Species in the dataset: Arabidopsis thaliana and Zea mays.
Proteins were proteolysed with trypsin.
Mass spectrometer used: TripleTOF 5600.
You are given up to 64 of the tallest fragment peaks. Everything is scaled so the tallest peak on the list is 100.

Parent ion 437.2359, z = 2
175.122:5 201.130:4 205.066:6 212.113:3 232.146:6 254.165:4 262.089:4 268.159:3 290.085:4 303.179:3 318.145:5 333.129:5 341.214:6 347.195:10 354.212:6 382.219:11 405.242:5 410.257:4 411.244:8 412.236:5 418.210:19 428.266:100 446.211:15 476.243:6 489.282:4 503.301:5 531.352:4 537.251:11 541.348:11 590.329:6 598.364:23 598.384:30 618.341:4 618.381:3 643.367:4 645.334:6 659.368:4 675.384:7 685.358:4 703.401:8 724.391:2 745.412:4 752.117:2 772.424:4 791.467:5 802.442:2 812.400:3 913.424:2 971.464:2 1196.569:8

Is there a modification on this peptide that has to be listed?
Yes (oxidation on M3).

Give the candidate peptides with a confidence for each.
1. AGM(+15.99)GLPVGR | very high, 99%

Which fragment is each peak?
  428.266 y4
  598.364 y6
  446.211 b5
  382.219 b5-64
  541.348 y5
  411.244 y4-17
  232.146 y2
  205.066 int. GM(+15.99)
  405.242 parent-64(2+)
  175.122 y1
  333.129 b4
  262.089 int. GM(+15.99)G
  410.257 y4-18
  745.412 y7
  802.442 y8

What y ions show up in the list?
y1, y2, y4, y5, y6, y7 and y8.

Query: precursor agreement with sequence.
The calculated m/z equals 437.2342; accordingly, the error equals +3.9 ppm.

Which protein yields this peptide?
NADH dehydrogenase [ubiquinone] 1 beta subcomplex subunit 8, mitochondrial (At5g47570_1, A0A317YAJ1, Zea mays), residues 31 to 39 (other genes whose proteins hold it: 5).

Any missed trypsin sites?
Zero.